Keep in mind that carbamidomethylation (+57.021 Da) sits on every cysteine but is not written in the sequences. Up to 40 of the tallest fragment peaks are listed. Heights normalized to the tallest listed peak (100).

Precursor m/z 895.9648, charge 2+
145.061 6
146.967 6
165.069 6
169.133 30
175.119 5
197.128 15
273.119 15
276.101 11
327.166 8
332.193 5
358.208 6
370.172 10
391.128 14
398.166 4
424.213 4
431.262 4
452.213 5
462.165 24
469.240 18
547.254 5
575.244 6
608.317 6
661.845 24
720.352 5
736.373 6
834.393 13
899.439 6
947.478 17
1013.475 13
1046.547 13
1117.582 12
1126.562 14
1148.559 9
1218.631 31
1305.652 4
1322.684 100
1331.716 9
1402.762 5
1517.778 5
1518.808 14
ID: SGQPVPVLNYQGQTFR, 0.99
Error: +2.2 ppm; Bond coverage: 10 of 15; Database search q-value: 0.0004; Neutral mass: 1789.915 Da; Order not shown by the fragments: S1-G2, P6-V7, G12-F15
Peak annotations:
y1+	175.119
y5+	608.317
y6+	736.373
y7+	899.439
y8+	1013.475
y9+	1126.562
y11+	1322.684
y11++	661.845
y13+	1518.808
b2+	145.061
b3+	273.119
b4+	370.172
b5+	469.240
y11-NH3+	1305.652
b5-NH3+	452.213
int. PV-CO	169.133
int. PV	197.128
Apparently also in the isolation window: M[Oxidation]QDAITAVINSSDVQGK/2 at m/z 896.94, with b2+ 276.101, y3+ 332.193, b3+ 391.128, y4+ 431.262, b4+ 462.165, y7+ 720.352, y8+ 834.393, y9+ 947.478, y10+ 1046.547, y11+ 1117.582, y12+ 1218.631, y13+ 1331.716, y15+ 1517.778

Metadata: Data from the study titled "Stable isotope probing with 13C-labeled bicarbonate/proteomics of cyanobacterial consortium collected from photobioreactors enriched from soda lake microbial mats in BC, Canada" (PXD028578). Source species: Phormidium sp. OSCR. Sample details: material: cell pellet; treatment: 13C-bicarbonate (2% 13C); setting: stirred photobioreactor, 16:8 h light:dark. Digestion was done with trypsin. Fragmentation: HCD; instrument: Q Exactive.